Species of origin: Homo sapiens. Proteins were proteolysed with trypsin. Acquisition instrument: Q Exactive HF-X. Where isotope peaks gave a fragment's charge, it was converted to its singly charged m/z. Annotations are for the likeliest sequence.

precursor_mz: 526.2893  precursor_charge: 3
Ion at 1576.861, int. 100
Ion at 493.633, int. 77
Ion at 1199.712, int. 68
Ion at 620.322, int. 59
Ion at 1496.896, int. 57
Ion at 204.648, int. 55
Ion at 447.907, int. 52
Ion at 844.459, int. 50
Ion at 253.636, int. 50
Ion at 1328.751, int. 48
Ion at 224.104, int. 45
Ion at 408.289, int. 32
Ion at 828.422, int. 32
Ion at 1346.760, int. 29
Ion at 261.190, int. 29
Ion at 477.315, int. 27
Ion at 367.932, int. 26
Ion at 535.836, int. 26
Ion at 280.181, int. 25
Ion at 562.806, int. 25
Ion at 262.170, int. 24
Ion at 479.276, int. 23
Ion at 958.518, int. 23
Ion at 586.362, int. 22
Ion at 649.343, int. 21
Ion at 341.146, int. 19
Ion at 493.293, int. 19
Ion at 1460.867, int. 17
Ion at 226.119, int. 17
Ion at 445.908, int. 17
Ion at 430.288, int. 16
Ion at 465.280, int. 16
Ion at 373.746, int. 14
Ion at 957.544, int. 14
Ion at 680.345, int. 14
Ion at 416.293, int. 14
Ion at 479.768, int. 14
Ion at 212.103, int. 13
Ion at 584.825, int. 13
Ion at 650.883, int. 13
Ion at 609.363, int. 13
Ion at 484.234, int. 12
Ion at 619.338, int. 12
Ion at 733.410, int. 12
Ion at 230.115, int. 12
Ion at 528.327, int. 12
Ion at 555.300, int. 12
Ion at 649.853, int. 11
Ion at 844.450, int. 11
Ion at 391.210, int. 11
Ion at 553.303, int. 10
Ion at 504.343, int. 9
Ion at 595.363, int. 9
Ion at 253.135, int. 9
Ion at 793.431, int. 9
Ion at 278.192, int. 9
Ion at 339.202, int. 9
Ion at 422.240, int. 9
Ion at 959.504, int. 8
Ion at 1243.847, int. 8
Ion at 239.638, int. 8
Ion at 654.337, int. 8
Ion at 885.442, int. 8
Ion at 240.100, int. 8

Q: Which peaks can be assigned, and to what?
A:
- 280.181: y2+ +EK(+4.03)
- 620.322: y5+ +PNE
- 733.410: y6+ +L
- 958.518: y8+ +PQ
- 479.768: y8++
- 253.636: b3++ +R(+6.02)R(+6.02)T(+79.97)
- 844.459: b6+ +LPQ
- 957.544: b7+ +L
- 479.276: b7++
- 584.825: b9++ +PN
- 649.343: b10++ +E
- 262.170: y2-H2O+
- 391.210: y3-H2O+
- 253.135: y4-H2O++
- 408.289: b3-H3PO4+
- 204.648: b3-H3PO4++
- 261.190: b4-H3PO4++
- 373.746: b6-H3PO4++
- 430.288: b7-H3PO4++
- 535.836: b9-H3PO4++
- 1199.712: b10-H3PO4+
- 1328.751: b11-H3PO4+
- 493.633: p-H3PO4+++
- 1576.861: p+
- 212.103: internal PN
- 226.119: internal PQ
- 339.202: internal LPQ
- 341.146: internal PNE

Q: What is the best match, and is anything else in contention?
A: R(+6.02)R(+6.02)T(+79.97)LPQLPNEEK(+4.03) [very strong]

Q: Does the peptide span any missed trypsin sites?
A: There are none.